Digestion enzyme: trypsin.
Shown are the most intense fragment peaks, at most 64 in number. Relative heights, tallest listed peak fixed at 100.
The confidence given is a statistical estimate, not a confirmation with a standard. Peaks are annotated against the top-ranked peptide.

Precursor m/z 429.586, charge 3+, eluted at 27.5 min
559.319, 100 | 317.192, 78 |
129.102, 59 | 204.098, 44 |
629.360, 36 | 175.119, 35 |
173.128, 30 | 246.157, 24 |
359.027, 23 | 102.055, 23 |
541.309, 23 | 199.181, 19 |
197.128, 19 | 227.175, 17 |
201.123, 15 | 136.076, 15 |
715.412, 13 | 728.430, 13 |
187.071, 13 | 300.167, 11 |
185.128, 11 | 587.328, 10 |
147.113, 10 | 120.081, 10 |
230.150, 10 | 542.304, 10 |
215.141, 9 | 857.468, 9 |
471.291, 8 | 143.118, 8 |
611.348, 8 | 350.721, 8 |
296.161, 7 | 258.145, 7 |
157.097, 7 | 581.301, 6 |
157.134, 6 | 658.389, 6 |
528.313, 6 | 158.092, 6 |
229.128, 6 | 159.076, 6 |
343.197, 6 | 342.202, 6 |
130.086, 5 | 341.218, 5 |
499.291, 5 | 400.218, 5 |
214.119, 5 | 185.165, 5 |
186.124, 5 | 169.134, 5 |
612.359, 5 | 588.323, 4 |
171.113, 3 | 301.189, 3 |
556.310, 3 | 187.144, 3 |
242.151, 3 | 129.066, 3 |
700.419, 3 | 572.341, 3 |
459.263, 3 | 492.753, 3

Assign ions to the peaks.
175.12  y1
246.16  y2
317.19  y3
559.32  y5
658.39  y6
715.41  y7
230.15  b2
301.19  b3
471.29  b5
572.34  b6
629.36  b7
728.43  b8
857.47  b9
158.09  y1-NH3
229.13  y2-NH3
300.17  y3-NH3
541.31  y5-H2O
400.22  y8-NH3++
611.35  b7-H2O
129.07  int(AG)
129.10  int(GV-CO)
143.12  int(GI-CO)
157.10  int(GV)
157.13  int(IA-CO)
159.08  int(TG)
171.11  int(GI)
185.13  int(IA)
187.14  int(IT-CO)
197.13  int(IT-H2O)
215.14  int(IT)
242.15  int(AGI)
258.15  int(TGV)
342.20  int(VEI)
343.20  int(AGIT)
102.06  imm E

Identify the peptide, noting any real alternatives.
* TKAGITGVEIAAR | 0.98

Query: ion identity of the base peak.
The ion at m/z 559.319 is y5, corresponding to the last 5 residues (EIAAR), charge 1+.

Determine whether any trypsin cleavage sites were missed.
Number missed: 1, directly after K2.

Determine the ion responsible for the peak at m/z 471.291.
The ion at m/z 471.291 is b5, corresponding to the first 5 residues (TKAGI), charge 1+.